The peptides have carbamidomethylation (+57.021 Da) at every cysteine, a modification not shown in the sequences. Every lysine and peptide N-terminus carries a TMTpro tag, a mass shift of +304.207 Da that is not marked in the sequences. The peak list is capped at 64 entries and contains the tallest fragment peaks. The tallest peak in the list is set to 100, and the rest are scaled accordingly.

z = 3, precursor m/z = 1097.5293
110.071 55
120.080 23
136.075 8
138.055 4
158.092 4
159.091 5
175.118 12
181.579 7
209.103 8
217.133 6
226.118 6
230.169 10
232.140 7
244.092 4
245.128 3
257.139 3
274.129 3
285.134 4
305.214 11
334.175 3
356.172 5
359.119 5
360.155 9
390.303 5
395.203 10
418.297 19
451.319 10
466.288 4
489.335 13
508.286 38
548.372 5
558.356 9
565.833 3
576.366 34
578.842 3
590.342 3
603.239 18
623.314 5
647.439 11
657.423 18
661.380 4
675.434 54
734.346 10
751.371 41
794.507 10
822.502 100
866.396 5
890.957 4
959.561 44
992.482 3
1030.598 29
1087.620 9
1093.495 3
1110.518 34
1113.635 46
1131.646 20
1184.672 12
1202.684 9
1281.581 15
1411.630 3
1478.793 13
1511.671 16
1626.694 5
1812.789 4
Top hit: LASVFHATAFEWDTEGNPFDQDIYGR
Conf.: 99%
Intensity explained: 92%; Bonds covered: 21 of 25; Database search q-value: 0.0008; Neutral mass: 3289.566 Da
Fragment annotation: y1 175.118 | y2 232.140 | y3 395.203 | y4 508.286 | y5 623.314 | y6 751.371 | y7 866.396 | y9 1110.518 | y11 1281.581 | y13 1511.671 | y14 1626.694 | y15 1812.789 | b1 418.297 | b2 489.335 | b3 576.366 | b4 675.434 | b5 822.502 | b6 959.561 | b7 1030.598 | b8 1131.646 | b9 1202.684 | b11 1478.793 | y1-NH3 158.092 | y6-NH3 734.346 | y9-NH3 1093.495 | b3-H2O 558.356 | b4-H2O 657.423 | b8-H2O 1113.635 | b9-H2O 1184.672 | a1 390.303 | a3 548.372 | a4 647.439 | a5 794.507 | internal HA 209.103 | internal PF-CO 217.133 | internal DQ 244.092 | internal PF 245.128 | internal FH-CO 257.139 | internal FH 285.134 | internal SVF 334.175 | internal FHA 356.172 | internal DQD 359.119 | internal PFD 360.155 | internal PFDQD 603.239 | Imm-H 110.071 | Imm-F 120.080 | Imm-Y 136.075 | Imm-W 159.091 | cleaved tag 305.214

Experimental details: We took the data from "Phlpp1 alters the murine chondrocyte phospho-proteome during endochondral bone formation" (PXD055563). The sample comes from Mus musculus. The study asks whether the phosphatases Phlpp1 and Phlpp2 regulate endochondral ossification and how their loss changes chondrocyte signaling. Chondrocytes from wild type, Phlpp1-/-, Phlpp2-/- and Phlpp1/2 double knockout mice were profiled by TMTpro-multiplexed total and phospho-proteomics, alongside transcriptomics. Recorded for this sample: material: chondrocytes; extract: total protein (unenriched); fraction: 09. The sample was digested using trypsin. Source instrument: Orbitrap Fusion Lumos.